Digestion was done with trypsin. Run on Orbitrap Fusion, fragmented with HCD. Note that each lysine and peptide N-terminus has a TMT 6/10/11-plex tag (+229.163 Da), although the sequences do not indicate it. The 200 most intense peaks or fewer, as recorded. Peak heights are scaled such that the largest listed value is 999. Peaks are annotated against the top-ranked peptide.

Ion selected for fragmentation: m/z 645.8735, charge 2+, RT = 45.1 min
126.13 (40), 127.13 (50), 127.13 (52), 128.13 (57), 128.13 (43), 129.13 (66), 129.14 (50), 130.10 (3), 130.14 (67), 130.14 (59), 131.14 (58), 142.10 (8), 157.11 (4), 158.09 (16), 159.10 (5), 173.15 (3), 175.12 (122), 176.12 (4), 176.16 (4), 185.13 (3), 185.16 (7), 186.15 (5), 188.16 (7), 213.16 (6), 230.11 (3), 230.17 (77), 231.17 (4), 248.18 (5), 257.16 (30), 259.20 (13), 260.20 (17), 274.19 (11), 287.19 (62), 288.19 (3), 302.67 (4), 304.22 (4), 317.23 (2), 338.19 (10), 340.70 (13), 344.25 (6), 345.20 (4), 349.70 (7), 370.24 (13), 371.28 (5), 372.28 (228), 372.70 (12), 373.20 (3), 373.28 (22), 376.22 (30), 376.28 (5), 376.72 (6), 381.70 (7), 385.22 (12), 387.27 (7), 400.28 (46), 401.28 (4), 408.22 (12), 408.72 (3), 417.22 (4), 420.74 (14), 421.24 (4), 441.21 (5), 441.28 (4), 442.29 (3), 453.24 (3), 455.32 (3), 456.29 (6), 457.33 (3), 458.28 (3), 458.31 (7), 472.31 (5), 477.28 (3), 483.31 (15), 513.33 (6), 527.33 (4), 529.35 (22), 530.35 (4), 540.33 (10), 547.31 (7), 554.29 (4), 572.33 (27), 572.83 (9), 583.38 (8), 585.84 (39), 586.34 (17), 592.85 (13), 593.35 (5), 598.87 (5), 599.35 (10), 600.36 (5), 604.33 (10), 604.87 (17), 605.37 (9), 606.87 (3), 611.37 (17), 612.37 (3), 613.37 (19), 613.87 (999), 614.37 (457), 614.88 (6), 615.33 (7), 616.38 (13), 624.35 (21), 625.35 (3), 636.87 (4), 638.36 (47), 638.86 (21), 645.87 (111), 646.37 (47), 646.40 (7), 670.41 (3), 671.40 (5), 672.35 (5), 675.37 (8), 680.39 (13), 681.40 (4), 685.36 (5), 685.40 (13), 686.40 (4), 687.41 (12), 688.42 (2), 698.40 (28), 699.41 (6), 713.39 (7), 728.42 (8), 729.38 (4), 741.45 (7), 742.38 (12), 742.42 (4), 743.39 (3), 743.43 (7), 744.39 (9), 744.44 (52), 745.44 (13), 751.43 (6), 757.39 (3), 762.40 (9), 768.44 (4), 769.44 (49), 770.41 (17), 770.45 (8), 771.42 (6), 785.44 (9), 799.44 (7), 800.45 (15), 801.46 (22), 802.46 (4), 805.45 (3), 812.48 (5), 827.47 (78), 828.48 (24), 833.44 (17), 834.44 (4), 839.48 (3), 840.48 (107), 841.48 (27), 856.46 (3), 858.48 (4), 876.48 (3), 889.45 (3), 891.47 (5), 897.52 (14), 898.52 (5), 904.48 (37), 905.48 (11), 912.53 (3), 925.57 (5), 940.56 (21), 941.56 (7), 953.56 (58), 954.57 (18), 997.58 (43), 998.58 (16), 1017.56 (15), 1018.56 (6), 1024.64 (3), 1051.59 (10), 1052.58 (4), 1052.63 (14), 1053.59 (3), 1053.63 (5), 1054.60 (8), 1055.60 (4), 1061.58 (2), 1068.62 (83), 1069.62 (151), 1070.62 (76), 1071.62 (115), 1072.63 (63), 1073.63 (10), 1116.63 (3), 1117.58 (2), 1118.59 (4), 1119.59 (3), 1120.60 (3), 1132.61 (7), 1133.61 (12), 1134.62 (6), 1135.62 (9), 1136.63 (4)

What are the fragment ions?
175.12 y1 +R; 274.19 y2 +V; 387.27 y3 +L; 458.31 y4 +A; 529.35 y5 +A; 616.38 y6 +S; 687.41 y7 +A; 744.44 y8 +G; 891.47 y9 +M[Oxidation]; 287.19 b1 +G; 400.28 b2 +I; 547.31 b3 +M[Oxidation]; 604.33 b4 +G; 675.37 b5 +A; 762.40 b6 +S; 833.44 b7 +A; 904.48 b8 +A; 1017.56 b9 +L; 1116.63 b10 +V; 157.11 y1-H2O; 158.09 y1-NH3; 257.16 y2-NH3; 370.24 y3-NH3; 441.28 y4-NH3; 599.35 y6-NH3; 827.47 y9-CH4SO; 940.56 y10-CH4SO; 483.31 b3-CH4SO; 540.33 b4-CH4SO; 611.37 b5-CH4SO; 698.40 b6-CH4SO; 744.39 b6-H2O; 769.44 b7-CH4SO; 840.48 b8-CH4SO; 953.56 b9-CH4SO; 1052.63 b10-CH4SO; 259.20 a1; 372.28 a2; 805.45 a7; 876.48 a8; 613.87 precursor-CH4SO^2; 636.87 precursor-H2O^2; 645.87 precursor^2; 230.11 internal ASA; 230.17 tag ion; 126.13 tag reporter; 127.13 tag reporter; 127.13 tag reporter; 128.13 tag reporter; 128.13 tag reporter; 129.13 tag reporter; 129.14 tag reporter; 130.14 tag reporter; 130.14 tag reporter; 131.14 tag reporter; 176.12 y1 13C; 231.17 tag ion 13C; 288.19 b1 13C; 373.28 a2 13C; 401.28 b2 13C; 530.35 y5 13C; 612.37 b5-CH4SO 13C; 614.37 precursor-CH4SO^2 13C; 614.88 precursor-CH4SO^2 13C2; 646.37 precursor^2 13C; 688.42 y7 13C; 699.41 b6-CH4SO 13C; 745.44 y8 13C; 770.45 b7-CH4SO 13C; 828.48 y9-CH4SO 13C; 834.44 b7 13C; 841.48 b8-CH4SO 13C; 905.48 b8 13C; 941.56 y10-CH4SO 13C; 954.57 b9-CH4SO 13C; 1018.56 b9 13C; 1053.63 b10-CH4SO 13C

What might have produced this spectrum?
1. GIM[Oxidation]GASAALVR [99%]